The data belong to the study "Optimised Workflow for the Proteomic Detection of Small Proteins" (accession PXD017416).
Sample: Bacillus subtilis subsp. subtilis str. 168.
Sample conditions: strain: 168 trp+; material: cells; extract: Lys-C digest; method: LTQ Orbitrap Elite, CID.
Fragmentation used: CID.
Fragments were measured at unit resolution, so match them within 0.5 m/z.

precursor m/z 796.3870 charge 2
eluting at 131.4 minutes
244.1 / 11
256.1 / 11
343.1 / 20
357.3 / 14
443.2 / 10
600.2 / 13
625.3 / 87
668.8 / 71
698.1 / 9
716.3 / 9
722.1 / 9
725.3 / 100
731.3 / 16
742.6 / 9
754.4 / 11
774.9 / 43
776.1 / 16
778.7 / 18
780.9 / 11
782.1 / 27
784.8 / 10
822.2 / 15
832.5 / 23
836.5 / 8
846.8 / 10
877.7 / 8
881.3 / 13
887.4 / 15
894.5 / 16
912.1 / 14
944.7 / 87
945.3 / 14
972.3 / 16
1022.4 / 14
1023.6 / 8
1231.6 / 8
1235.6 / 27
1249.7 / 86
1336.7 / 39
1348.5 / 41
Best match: (+43.01)-VISPEEYMNELPK (confidence 80%); alternatively other (confidence 20%)
Measured neutral mass: 1590.759 Da
Peak labels:
- y2, 244.1
- b2, 256.1
- b3, 343.1
- y3, 357.3
- y5, 600.2
- y10++, 625.3
- y11++, 668.8
- b6, 698.1
- y12++, 725.3
- y6, 731.3
- y7, 894.5
- y10-H2O, 1231.6
- b10, 1235.6
- y10, 1249.7
- y11, 1336.7
- b11, 1348.5